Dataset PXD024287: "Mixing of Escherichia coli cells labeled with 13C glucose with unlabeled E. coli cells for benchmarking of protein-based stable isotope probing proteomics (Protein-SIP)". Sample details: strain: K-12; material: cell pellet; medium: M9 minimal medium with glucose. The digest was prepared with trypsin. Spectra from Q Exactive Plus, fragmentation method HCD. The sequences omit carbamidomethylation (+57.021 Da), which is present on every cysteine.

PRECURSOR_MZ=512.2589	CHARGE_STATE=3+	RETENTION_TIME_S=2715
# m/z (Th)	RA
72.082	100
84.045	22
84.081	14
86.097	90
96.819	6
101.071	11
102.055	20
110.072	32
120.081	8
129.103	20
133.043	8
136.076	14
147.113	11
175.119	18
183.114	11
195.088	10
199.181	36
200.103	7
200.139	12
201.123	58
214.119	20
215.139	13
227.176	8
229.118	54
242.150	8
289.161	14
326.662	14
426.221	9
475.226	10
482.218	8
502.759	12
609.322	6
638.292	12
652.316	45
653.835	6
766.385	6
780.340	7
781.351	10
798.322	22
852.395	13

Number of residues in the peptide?
The peptide has 13 residues.

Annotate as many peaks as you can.
y1+ +R (175.119) | y2+ +N (289.161) | y3+ +H (426.221) | y5+ +PE (652.316) | y5++ (326.662) | y6+ +E (781.351) | y7+ +A (852.395) | y11++ (653.835) | b2+ +VE (229.118) | y8-NH3++ (482.218) | a2+ (201.123) | internal-QA (200.103) | internal-VN (214.119) | internal-LQ (242.150) | imm. V (72.082) | imm. E-H2O (84.045) | imm. L/I (86.097) | imm. Q (101.071) | imm. E (102.055) | imm. H (110.072)

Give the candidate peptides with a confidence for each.
VEVNLQAEPEHNR [firm, 99%]

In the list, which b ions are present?
b2.

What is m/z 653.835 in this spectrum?
m/z 653.835 is due to y11++, that is, the last 11 residues (VNLQAEPEHNR), charge 2+.

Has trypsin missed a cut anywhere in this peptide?
No missed sites.